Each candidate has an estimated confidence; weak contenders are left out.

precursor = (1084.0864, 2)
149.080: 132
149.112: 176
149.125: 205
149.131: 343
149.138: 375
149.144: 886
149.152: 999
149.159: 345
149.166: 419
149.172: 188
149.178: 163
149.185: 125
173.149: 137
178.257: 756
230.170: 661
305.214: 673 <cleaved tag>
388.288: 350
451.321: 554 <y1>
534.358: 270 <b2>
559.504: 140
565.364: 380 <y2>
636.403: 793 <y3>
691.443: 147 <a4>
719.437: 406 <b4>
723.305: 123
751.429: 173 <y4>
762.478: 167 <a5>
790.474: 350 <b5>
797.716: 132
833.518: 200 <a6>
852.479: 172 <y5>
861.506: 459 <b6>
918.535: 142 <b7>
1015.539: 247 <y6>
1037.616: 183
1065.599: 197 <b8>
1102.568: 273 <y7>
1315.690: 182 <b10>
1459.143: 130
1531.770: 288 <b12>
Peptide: K(tmtpro)TGQAAGFSYTDANK(tmtpro) (prob. 0.99)
Modifications: a TMTpro tag on K1 and a TMTpro tag on K15; Monoisotopic mass: 2166.1566 Da; Share of listed intensity explained: 47%; Backbone bonds with an ion: 12 of 14; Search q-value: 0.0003; Source protein: Cytochrome c, somatic (Cycs, P62897); Order not shown by the fragments: K1-T2, G3-Q4

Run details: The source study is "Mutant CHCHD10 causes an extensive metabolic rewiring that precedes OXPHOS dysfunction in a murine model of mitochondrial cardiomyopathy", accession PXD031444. Taxon: Mus musculus. Recorded for this sample: material: heart. Proteins were cut into peptides with trypsin. Setup: Orbitrap Fusion Lumos, HCD.